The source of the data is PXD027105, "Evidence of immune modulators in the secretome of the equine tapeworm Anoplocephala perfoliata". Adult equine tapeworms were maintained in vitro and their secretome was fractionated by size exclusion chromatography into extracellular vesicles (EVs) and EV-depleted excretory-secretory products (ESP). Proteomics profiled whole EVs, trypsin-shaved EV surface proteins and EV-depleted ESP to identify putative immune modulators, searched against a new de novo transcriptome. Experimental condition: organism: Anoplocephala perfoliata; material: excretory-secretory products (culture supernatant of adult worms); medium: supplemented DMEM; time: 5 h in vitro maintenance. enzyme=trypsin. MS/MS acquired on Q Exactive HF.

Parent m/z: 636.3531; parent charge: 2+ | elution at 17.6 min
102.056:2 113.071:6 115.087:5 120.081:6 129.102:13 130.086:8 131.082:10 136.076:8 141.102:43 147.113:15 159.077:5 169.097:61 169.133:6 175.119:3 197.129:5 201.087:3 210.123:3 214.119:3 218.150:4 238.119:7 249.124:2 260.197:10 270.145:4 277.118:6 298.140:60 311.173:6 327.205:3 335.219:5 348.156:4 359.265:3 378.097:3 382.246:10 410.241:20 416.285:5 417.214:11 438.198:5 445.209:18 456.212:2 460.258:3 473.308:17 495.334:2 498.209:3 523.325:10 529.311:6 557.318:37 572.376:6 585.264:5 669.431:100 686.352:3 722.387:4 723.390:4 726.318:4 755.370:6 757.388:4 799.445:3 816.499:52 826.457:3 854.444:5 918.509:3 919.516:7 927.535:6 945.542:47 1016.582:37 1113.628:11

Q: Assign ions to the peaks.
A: 147.113 y1, 260.197 y2, 359.265 y3, 416.285 y4, 473.308 y5, 572.376 y6, 669.431 y7, 335.219 y7(2+), 816.499 y8, 945.542 y9, 1016.582 y10, 1113.628 y11, 557.318 y11(2+), 159.077 b2, 456.212 b5, 129.102 y1-H2O, 130.086 y1-NH3, 927.535 y9-H2O, 238.119 b3-H2O, 438.198 b5-H2O, 585.264 b6-H2O, 131.082 a2, 141.102 internal-PA-CO, 169.097 internal-PA, 169.133 internal-PV-CO, 197.129 internal-PV, 201.087 internal-AE, 214.119 internal-VGG, 249.124 internal-EF-CO, 270.145 internal-TPA, 277.118 internal-EF, 298.140 internal-PAE, 311.173 internal-PVGG, 327.205 internal-GGVI, 348.156 internal-AEF, 410.241 internal-PVGGV, 445.209 internal-PAEF, 523.325 internal-PVGGVI, 102.056 immonium E, 120.081 immonium F

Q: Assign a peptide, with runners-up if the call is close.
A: GTPAEFPVGGVIK, probability 99%